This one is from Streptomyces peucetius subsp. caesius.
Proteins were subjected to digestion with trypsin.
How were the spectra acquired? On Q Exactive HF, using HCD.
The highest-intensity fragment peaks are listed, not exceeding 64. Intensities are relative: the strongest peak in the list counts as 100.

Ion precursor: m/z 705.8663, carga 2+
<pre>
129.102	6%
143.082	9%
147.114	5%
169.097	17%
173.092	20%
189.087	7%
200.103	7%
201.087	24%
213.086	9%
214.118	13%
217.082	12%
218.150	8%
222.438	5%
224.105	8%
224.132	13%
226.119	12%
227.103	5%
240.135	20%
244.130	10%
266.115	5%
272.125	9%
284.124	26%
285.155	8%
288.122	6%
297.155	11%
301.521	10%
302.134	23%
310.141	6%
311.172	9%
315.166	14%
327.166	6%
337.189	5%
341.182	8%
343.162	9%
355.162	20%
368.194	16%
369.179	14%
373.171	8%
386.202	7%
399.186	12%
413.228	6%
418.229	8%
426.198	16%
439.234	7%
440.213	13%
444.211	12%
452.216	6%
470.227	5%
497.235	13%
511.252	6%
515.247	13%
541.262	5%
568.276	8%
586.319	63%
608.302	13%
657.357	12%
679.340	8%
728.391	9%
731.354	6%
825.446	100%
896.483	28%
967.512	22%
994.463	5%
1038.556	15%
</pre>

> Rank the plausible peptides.
AETAAAAPAAPAAEAK, high

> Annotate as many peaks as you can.
129.102 = y1-H2O, 143.082 = int(AA), 147.114 = y1, 169.097 = int(AP), 173.092 = a2, 201.087 = b2, 214.118 = int(AAA), 218.150 = y2, 226.119 = int(TAA-H2O), 240.135 = int(AAP), 244.130 = int(TAA), 272.125 = int(AAE), 284.124 = b3-H2O, 285.155 = int(AAAA), 302.134 = b3, 311.172 = int(AAAP), 315.166 = int(TAAA), 337.189 = int(PAAP), 343.162 = int(AAEA), 355.162 = b4-H2O, 369.179 = int(PAAE), 373.171 = b4, 413.228 = y9++, 418.229 = y4, 426.198 = b5-H2O, 440.213 = int(PAAEA), 444.211 = b5, 497.235 = b6-H2O, 515.247 = b6, 568.276 = b7-H2O, 586.319 = y6, 657.357 = y7, 728.391 = y8, 825.446 = y9, 896.483 = y10, 967.512 = y11, 1038.556 = y12

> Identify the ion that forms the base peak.
m/z: 825.446 | Ion: y9 | Description: the last 9 residues (PAAPAAEAK), charge 1+

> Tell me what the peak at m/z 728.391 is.
The m/z 728.391 peak is y8, meaning the last 8 residues (AAPAAEAK), charge 1+.